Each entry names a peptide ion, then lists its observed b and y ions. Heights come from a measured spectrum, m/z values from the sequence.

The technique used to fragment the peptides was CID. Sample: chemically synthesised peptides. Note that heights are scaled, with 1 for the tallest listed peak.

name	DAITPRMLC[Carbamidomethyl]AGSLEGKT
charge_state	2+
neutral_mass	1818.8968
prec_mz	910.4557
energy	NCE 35
m/e	Relative intensity	annotation
1572.751	0.21	b15
1520.756	0.04	y14
1515.729	0.48	b14
1419.708	0.13	y13
1386.687	0.30	b13
1273.603	0.19	b12
1186.571	0.13	b11
1166.554	0.02	y11
1129.549	0.22	b10
1058.512	0.17	b9
1035.514	0.03	y10
922.430	0.05	y9
898.482	0.17	b8
852.942	1.00	y16 2+
850.927	0.13	b16 2+
817.424	0.09	y15 2+
786.879	0.07	b15 2+
785.397	0.08	b7
762.399	0.10	y8
760.882	0.22	y14 2+
758.368	0.04	b14 2+
710.358	0.18	y13 2+
693.847	0.03	b13 2+
691.362	0.08	y7
661.831	0.02	y12 2+
654.357	0.05	b6
637.305	0.03	b12 2+
634.341	0.03	y6
593.789	0.02	b11 2+
565.278	0.02	b10 2+
547.309	0.03	y5
498.256	0.02	b5
434.225	0.04	y4
401.203	0.05	b4
305.182	0.05	y3
300.155	0.03	b3
$$$$

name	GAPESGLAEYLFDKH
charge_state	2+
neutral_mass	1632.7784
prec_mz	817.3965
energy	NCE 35
m/e	Relative intensity	annotation
1478.716	0.04	b14
1408.674	0.01	y12
1350.621	0.10	b13
1279.632	0.06	y11
1235.594	0.03	b12
1192.600	0.07	y10
1135.578	0.03	y9
1088.526	0.05	b11
1022.494	0.13	y8
975.442	0.02	b10
951.457	0.07	y7
822.414	0.02	y6
788.886	0.02	y14 2+
753.367	1.00	y13 2+
683.336	0.03	b8
659.351	0.04	y5
640.320	0.07	y11 2+
612.299	0.02	b7
546.267	0.05	y4
399.199	0.02	y3
284.172	0.02	y2
$$$$

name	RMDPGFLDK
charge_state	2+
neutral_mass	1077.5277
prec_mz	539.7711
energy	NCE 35
m/e	Relative intensity	annotation
932.429	0.17	b8
817.403	0.11	b7
704.318	0.10	b6
676.366	0.93	y6
557.250	0.03	b5
522.292	0.04	y4
403.176	1.00	b3
375.224	0.03	y3
288.149	0.01	b2
262.140	0.05	y2
$$$$

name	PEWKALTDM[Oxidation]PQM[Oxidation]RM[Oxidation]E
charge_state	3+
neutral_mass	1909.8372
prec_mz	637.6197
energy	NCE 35
m/e	Relative intensity	annotation
1186.454	0.02	y9
1088.508	0.26	b9
1085.406	0.02	y8
970.379	0.17	y7
941.473	0.17	b8
907.400	0.25	y14 2+
882.399	0.25	b14 2+
842.878	1.00	y13 2+
826.446	0.15	b7
823.344	0.81	y6
808.882	0.11	b13 2+
749.839	0.08	y12 2+
730.831	0.06	b12 2+
726.291	0.15	y5
725.398	0.15	b6
685.791	0.09	y11 2+
657.313	0.11	b11 2+
650.273	0.06	y10 2+
612.314	0.08	b5
598.232	0.23	y4
593.730	0.30	y9 2+
544.758	0.26	b9 2+
543.207	0.11	y8 2+
541.277	0.09	b4
485.693	0.15	y7 2+
471.240	0.26	b8 2+
451.197	0.15	y3
413.182	0.21	b3
412.175	0.79	y6 2+
363.649	0.04	y5 2+
295.096	0.02	y2
227.103	0.11	b2
226.102	0.04	y3 2+
$$$$

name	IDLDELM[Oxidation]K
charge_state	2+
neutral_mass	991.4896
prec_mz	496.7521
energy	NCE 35
m/e	Relative intensity	annotation
879.413	0.25	y7
846.391	0.06	b7
764.386	1.00	y6
699.356	0.01	b6
651.302	0.33	y5
586.272	0.03	b5
536.275	0.11	y4
457.229	0.06	b4
440.210	0.01	y7 2+
407.232	0.05	y3
382.697	0.06	y6 2+
342.202	0.07	b3
294.148	0.02	y2
229.118	0.35	b2
$$$$

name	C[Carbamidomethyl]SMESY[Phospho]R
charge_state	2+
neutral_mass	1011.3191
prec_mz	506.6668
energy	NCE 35
m/e	Relative intensity	annotation
852.296	0.13	y6
838.215	0.05	b6
765.264	1.00	y5
634.223	0.54	y4
595.185	0.05	b5
426.652	0.07	y6 2+
418.149	0.27	y2
383.135	0.15	y5 2+
379.110	0.32	b3
317.615	0.02	y4 2+
248.070	0.33	b2
175.119	0.24	y1
$$$$

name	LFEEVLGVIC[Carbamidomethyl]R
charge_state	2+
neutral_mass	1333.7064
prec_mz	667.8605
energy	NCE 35
m/e	Relative intensity	annotation
1160.602	0.04	b10
1074.561	0.14	y9
1000.571	0.11	b9
945.519	0.10	y8
887.487	0.43	b8
816.476	0.12	y7
788.419	0.12	b7
731.397	0.48	b6
717.408	0.41	y6
618.313	0.25	b5
611.318	0.07	y10 2+
604.324	1.00	y5
547.302	0.15	y4
537.784	0.05	y9 2+
519.245	0.07	b4
448.234	0.43	y3
408.742	0.07	y7 2+
390.202	0.04	b3
359.207	0.01	y6 2+
335.150	0.13	y2
261.160	0.05	b2
$$$$

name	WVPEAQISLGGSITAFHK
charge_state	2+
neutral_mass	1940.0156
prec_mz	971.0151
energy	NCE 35
m/e	Relative intensity	annotation
1657.858	0.02	b16
1655.875	0.04	y16
1510.790	0.02	b15
1429.780	0.02	y14
1358.743	0.04	y13
1230.684	0.05	y12
1117.600	0.15	y11
1081.568	0.02	b10
1030.568	0.04	y10
1024.546	0.02	b9
917.484	0.15	y9
911.462	0.02	b8
897.962	0.02	b17 2+
877.975	0.03	y17 2+
860.462	0.03	y8
828.441	1.00	y16 2+
824.430	0.04	b7
803.441	0.02	y7
779.915	0.02	y15 2+
716.409	0.01	y6
715.394	0.02	y14 2+
711.346	0.02	b6
679.875	0.01	y13 2+
603.325	0.03	y5
583.287	0.01	b5
502.277	0.02	y4
431.240	0.02	y3
$$$$

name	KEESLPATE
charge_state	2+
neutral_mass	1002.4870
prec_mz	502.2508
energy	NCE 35
m/e	Relative intensity	annotation
856.441	0.19	b8
755.393	0.16	b7
684.356	0.02	b6
617.314	0.02	y6
587.304	1.00	b5
530.282	0.02	y5
474.219	0.03	b4
428.724	0.11	b8 2+
417.198	0.94	y4
387.187	0.03	b3
320.145	0.02	y3
249.108	0.10	y2
148.060	0.04	y1
$$$$

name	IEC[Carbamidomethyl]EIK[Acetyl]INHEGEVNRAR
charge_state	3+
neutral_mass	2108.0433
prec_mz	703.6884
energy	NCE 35
m/e	Relative intensity	annotation
998.487	0.21	y16 2+
967.973	0.01	b16 2+
933.966	1.00	y15 2+
932.455	0.01	b15 2+
928.481	0.02	b7
854.404	0.36	b14 2+
815.397	0.03	b6
801.433	0.02	y7
789.429	0.28	y13 2+
732.887	0.36	y12 2+
683.327	0.02	b11 2+
654.816	0.02	b10 2+
647.834	0.15	y11 2+
645.291	0.03	b5
615.369	0.02	y5
591.292	0.17	y10 2+
590.295	0.02	b9 2+
534.271	0.04	y9 2+
532.207	0.05	b4
516.300	0.02	y4
465.741	0.02	y8 2+
403.165	0.05	b3
402.257	0.02	y3
401.220	0.05	y7 2+
308.188	0.01	y5 2+
243.134	0.05	b2
$$$$

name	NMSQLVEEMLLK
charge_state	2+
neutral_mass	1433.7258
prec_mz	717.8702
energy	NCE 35
m/e	Relative intensity	annotation
1288.628	0.09	b11
1189.650	0.69	y10
1175.543	0.07	b10
1102.618	0.40	y9
1062.459	0.03	b9
974.559	1.00	y8
931.419	0.03	b8
861.475	0.86	y7
802.376	0.04	b7
762.407	0.77	y6
673.334	0.33	b6
660.849	0.32	y11 2+
633.364	0.17	y5
595.328	0.09	y10 2+
574.265	0.33	b5
551.812	0.04	y9 2+
504.321	0.11	y4
487.783	0.02	y8 2+
461.181	0.14	b4
381.707	0.02	y6 2+
373.281	0.07	y3
333.123	0.09	b3
260.197	0.04	y2
246.091	0.23	b2
$$$$

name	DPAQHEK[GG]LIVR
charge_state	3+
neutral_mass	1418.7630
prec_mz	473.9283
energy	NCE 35
m/e	Relative intensity	annotation
742.493	0.02	y5
652.875	0.03	y10 2+
623.333	0.01	b10 2+
604.349	0.55	y9 2+
573.799	0.02	b9 2+
568.830	0.10	y8 2+
549.242	0.02	b5
517.257	0.06	b8 2+
504.801	0.17	y7 2+
500.355	0.11	y4
460.715	0.05	b7 2+
436.272	1.00	y6 2+
412.183	0.02	b4
387.271	0.09	y3
371.750	0.03	y5 2+
284.124	0.04	b3
274.187	0.04	y2
213.087	0.04	b2
175.119	0.01	y1
$$$$